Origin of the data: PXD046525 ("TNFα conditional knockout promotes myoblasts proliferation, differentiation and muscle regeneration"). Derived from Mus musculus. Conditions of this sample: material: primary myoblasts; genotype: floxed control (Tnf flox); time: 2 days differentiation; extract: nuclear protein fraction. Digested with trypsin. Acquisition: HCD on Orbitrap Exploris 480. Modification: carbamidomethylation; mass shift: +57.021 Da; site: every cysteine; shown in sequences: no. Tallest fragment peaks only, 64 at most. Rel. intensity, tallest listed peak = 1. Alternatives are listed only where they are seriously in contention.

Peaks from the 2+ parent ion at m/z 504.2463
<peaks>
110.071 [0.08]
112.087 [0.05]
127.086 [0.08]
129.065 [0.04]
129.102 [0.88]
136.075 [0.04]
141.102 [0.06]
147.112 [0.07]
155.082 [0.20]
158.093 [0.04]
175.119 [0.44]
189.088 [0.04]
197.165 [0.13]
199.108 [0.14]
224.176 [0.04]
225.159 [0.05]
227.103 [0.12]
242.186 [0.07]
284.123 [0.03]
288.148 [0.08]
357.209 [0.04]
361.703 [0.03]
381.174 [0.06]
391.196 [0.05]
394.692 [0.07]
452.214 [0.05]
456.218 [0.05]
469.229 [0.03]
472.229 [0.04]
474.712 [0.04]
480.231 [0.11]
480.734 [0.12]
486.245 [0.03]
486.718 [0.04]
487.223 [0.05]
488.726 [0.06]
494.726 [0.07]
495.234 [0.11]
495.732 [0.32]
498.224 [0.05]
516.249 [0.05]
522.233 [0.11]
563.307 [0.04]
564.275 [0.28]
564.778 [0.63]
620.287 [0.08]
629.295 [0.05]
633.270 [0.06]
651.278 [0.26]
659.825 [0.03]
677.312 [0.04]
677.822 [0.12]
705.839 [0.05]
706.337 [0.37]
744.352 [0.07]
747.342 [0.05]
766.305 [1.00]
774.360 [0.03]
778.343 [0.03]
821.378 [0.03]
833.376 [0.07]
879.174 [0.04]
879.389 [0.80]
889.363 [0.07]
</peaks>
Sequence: KLDEMTDR (prob. 99%)
Modified residues: none
Molecular formula: C40H70N12O16S
Monoisotopic mass: 1006.4753 Da
Error: +2.7 ppm
Share of listed intensity explained: 42%
Bond coverage: 6 of 7
Protein's organism: Mus musculus
Stretches of unproven order: T6-D7
Peaks accounted for: 766.305 y6, 879.389 y7, 175.119 y1, 495.732 p-NH3²⁺, 651.278 y5, 495.234 p-H2O²⁺, 522.233 y4, 833.376 b7, 242.186 b2, 633.270 y5-H2O, 391.196 y3, 112.087 immonium R-NH3, 225.159 b2-NH3, 158.093 y1-NH3, 224.176 b2-H2O, 357.209 b3, 469.229 b4-NH3